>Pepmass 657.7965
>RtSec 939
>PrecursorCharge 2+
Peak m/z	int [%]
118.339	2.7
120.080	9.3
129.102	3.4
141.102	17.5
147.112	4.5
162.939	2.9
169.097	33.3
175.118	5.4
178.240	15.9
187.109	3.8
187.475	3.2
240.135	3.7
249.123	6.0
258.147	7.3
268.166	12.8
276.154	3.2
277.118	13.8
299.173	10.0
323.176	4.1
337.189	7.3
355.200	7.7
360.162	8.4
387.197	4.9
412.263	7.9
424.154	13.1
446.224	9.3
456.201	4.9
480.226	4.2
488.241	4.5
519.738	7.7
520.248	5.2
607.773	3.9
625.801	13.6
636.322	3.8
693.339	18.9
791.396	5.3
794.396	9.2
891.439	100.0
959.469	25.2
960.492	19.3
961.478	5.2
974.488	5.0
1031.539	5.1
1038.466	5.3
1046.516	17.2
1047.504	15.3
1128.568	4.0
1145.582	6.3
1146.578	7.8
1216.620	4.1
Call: FEM[Oxidation]PTGGTATMR
Confidence: 99%
Formula: C54H87N15O19S2
Theoretical neutral mass: 1313.5744 Da
Precursor error: +3.1 ppm
Share of listed intensity explained: 41%
Backbone bonds with an ion: 6 of 11
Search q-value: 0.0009
Measured neutral mass: 1313.578 Da
Order not fixed by the main ion series: F1-E2, G7-M11
Labelled peaks:
* 175.118 = y1
* 636.322 = y6
* 693.339 = y7
* 794.396 = y8
* 891.439 = y9
* 446.224 = y9²⁺
* 1038.466 = y10
* 519.738 = y10²⁺
* 277.118 = b2
* 424.154 = b3
* 249.123 = a2
* 625.801 = p-CH4SO²⁺
* 120.080 = imm. F

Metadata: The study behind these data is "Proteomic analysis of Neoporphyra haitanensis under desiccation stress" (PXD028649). Origin (species): Pyropia haitanensis. Experimental condition: material: thalli; treatment: hydrated (control). Digestion protease: trypsin. Fragmentation: HCD; instrument: Orbitrap Fusion Lumos.